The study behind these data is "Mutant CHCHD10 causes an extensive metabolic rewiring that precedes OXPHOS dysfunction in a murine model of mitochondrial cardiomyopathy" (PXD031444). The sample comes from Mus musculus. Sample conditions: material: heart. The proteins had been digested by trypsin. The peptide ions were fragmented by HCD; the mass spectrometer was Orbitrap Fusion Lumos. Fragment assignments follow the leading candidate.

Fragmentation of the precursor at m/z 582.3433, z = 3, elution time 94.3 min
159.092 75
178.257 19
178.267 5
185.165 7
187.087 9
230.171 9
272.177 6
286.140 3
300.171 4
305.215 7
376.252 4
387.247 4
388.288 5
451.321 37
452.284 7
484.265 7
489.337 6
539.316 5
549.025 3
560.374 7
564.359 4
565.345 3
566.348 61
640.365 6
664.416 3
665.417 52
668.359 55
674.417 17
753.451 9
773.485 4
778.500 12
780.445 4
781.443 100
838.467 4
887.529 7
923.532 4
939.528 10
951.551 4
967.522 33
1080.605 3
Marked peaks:
  451.321 y1 +K[TMTpro]
  566.348 y2 +D
  665.417 y3 +V
  778.500 y4 +I
  452.284 b1 +[TMTpro]-F
  539.316 b2 +S
  668.359 b3 +E
  781.443 b4 +L
  967.522 b5 +W
  1080.605 b6 +I
  640.365 a3
  753.451 a4
  939.528 a5
  272.177 internal-LW-CO
  300.171 internal-LW
  159.092 imm. W
  305.215 intact tag
Suggested sequence: [TMTpro]-FSELWIVDK[TMTpro]
Reliability: secure, 99%
Monoisotopic mass: 1744.0057 Da | Precursor mass error: +1.4 ppm | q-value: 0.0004 | Neutral mass: 1744.008 Da | Residues whose order the peaks leave open: none